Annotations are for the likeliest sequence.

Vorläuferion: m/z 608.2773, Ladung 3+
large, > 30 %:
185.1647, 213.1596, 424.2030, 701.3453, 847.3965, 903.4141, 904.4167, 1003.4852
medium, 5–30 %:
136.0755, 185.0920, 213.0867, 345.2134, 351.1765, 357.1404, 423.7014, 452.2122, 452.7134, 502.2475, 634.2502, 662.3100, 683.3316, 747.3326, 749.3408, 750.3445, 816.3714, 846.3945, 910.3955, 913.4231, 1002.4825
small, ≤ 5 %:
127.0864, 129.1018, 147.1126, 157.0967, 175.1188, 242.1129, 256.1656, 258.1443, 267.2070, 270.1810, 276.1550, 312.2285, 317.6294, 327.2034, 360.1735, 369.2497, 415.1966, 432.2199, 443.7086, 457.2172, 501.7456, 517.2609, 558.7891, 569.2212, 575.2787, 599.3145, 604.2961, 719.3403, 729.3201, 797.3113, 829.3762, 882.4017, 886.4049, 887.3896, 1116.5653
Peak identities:
mz,ion
147.1126,y1
345.2134,y3
517.2609,y5
604.2961,y6
701.3453,y7
351.1765,y7^2
816.3714,y8
913.4231,y9
457.2172,y9^2
258.1443,b2
634.2502,b5
317.6294,b5^2
747.3326,b6
910.3955,b7
129.1018,y1-18
327.2034,y3-18
683.3316,y7-18
729.3201,b6-18
846.3945,b7-64
719.3403,a6
882.4017,a7
242.1129,internal-PSG
357.1404,internal-DPSG
569.2212,internal-PDPSGD
136.0755,imm(Y)
Candidate peptides:
- KENM(ox)DIYPDPSGDPTK [secure]
Formula: C77H119N19O30S | Theoretical neutral mass: 1821.8091 Da | Bond coverage: 10 of 15 | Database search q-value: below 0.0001 | From protein: AT1G65230-like protein (KIW84_033412, A0A9D4XWK2) | Location: 288-303 | Organism: Pisum sativum | Neutral mass: 1821.810 Da | Order not shown by the fragments: K1-E2, N3-D5, G12-D13, P14-T15

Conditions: Species sampled: Lathyrus oleraceus. Conditions of this sample: material: chloroplast membrane fraction; extract: sucrose gradient membrane fraction, in-gel tryptic digest. Proteins were proteolysed with trypsin. Recorded on Orbitrap Eclipse.